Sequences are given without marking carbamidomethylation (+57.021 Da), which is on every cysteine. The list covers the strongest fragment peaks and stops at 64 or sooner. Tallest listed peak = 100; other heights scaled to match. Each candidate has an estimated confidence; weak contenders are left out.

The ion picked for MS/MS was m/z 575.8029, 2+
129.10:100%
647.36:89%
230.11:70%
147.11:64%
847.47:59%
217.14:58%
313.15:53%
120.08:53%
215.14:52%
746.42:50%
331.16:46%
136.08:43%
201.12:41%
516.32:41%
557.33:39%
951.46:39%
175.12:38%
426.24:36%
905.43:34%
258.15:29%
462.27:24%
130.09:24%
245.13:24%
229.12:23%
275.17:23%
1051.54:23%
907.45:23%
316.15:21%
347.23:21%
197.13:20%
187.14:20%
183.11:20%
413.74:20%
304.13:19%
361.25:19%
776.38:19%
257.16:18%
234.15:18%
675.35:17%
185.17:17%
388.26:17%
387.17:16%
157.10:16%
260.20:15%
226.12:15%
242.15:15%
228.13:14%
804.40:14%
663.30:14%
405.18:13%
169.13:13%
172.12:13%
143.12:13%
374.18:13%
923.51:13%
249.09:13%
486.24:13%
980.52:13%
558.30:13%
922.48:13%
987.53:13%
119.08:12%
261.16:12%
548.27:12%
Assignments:
ion	m/z
y1 +K	147.11
y2 +Q	275.17
y3 +I	388.26
y5 +GA	516.32
y6 +M	647.36
y7 +V	746.42
y8 +T	847.47
y10 +GM[Oxidation]	1051.54
b2 +VG	157.10
b3 +M[Oxidation]	304.13
b4 +T	405.18
y1-NH3	130.09
y2-H2O	257.16
y2-NH3	258.15
y10-CH4SO	987.53
b4-H2O	387.17
b5-H2O	486.24
a2	129.10
int GAI	242.15
Sequence: VGM[Oxidation]TVMGAIQK
ID confidence: almost certain
PTMs: oxidation on M3; Chemical formula: C48H87N13O15S2; Mass error: +2.3 ppm; Explained intensity: 36%; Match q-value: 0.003; Neutral mass: 1149.591 Da; Residues the ladder does not order: G7-A8

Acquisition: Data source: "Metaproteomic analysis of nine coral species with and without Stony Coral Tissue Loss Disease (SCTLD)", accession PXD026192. The sample: organism: Diploria labyrinthiformis; material: coral nubbin (tissue with skeleton). Proteins were cut into peptides with trypsin. Mass spectrometer used: Orbitrap Fusion Lumos.